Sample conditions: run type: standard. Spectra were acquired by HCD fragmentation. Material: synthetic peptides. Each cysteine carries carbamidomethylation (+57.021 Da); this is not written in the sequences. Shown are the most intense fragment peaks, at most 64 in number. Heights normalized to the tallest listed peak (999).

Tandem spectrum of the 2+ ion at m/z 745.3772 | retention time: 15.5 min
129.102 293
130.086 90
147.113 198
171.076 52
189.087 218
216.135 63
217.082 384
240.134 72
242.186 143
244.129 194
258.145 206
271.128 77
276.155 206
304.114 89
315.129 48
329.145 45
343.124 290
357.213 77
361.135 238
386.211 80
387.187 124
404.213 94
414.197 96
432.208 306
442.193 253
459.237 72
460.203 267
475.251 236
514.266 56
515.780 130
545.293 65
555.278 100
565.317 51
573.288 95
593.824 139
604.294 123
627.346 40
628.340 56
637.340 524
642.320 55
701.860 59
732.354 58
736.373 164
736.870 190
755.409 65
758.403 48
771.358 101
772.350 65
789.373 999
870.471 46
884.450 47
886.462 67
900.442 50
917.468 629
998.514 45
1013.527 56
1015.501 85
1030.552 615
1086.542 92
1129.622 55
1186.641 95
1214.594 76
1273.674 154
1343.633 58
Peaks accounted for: y1-18 at 129.10, y1-17 at 130.09, y1 at 147.11, a2 at 189.09, b2 at 217.08, int(LK) at 242.19, int(SGV) at 244.13, y2-18 at 258.15, y2 at 276.16, b3 at 304.11, int(GQE) at 315.13, int(QEA) at 329.15, b4-18 at 343.12, int(SGVL) at 357.21, b4 at 361.14, y3-17 at 387.19, y3 at 404.21, a5 at 432.21, b5-18 at 442.19, y8^2+ at 459.24, b5 at 460.20, y4 at 475.25, y9^2+ at 515.78, a6 at 545.29, b6-18 at 555.28, y10^2+ at 565.32, b6 at 573.29, y11^2+ at 593.82, y5 at 604.29, y12-18^2+ at 628.34, y12^2+ at 637.34, y13^2+ at 701.86, y6 at 732.35, precursor-18^2+ at 736.37, precursor-17^2+ at 736.87, b8 at 758.40, y7-18 at 771.36, y7-17 at 772.35, y7 at 789.37, b9 at 886.46, y8-17 at 900.44, y8 at 917.47, y9-17 at 1013.53, b10 at 1015.50, y9 at 1030.55, b11 at 1086.54, y10 at 1129.62, y11 at 1186.64, b12 at 1214.59, y12 at 1273.67, b13 at 1343.63
Candidates, best first:
  SESGVLKGQEAQEK, firm
Modified residues: none; Chemical formula: C61H104N18O25; Monoisotopic mass: 1488.7420 Da; Precursor mass error: -1.4 ppm; Backbone bonds with an ion: 13 of 13; Stretches of unproven order: none